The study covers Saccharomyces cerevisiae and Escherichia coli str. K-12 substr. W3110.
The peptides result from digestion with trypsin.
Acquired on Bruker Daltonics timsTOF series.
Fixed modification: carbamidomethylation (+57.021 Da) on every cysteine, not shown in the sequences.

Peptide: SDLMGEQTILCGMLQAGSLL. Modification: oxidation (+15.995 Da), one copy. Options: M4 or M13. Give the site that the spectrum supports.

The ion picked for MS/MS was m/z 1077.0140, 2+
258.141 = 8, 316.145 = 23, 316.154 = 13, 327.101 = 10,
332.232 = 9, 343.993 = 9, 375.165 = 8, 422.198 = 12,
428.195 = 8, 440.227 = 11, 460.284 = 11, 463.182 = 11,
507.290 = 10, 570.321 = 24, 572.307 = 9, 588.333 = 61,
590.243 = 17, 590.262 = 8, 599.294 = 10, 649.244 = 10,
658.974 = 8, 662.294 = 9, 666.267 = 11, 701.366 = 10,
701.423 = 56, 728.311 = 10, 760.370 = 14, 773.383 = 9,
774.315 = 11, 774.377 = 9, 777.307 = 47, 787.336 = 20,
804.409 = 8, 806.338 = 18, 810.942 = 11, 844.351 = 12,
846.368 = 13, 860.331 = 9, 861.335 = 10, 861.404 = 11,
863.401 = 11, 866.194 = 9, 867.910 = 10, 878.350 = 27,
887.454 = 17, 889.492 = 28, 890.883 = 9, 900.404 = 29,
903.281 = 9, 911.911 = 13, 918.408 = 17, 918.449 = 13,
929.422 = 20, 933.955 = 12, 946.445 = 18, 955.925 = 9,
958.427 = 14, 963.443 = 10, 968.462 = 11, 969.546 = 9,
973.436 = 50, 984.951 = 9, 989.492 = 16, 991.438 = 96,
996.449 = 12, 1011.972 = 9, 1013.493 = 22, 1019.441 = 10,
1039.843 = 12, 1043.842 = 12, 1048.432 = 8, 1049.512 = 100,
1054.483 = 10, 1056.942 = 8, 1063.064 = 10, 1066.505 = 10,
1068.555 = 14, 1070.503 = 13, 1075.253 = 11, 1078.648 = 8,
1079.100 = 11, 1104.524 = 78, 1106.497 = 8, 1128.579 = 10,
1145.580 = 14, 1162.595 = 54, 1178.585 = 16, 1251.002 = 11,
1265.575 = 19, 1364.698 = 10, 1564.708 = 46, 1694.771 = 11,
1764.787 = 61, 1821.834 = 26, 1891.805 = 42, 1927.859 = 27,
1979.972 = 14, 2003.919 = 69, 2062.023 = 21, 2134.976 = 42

SDLM(ox)GEQTILCGMLQAGSLL, with M4 as the site. b9+ at 991.438, y10+ at 1049.512 and b10+ at 1104.524 can be matched with the modification on M4, but not with it on M13.

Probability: 99%
Fragment annotation: 1049.512 y10+, 991.438 b9+, 1104.524 b10+, 2003.919 b19-H2O+, 1764.787 b16+, 588.333 y6+, 701.423 y7+, 1162.595 y11+, 973.436 b9-H2O+, 777.307 b7+, 1891.805 b18-NH3+, 889.492 y9+, 878.350 b8+, 1821.834 b17+, 570.321 y6-H2O+, 1145.580 y11-NH3+, 316.154 b3+, 460.284 y5+, 463.182 b4+, 649.244 b6+, 861.335 b8-NH3+, 963.443 a9+, 860.331 b8-H2O+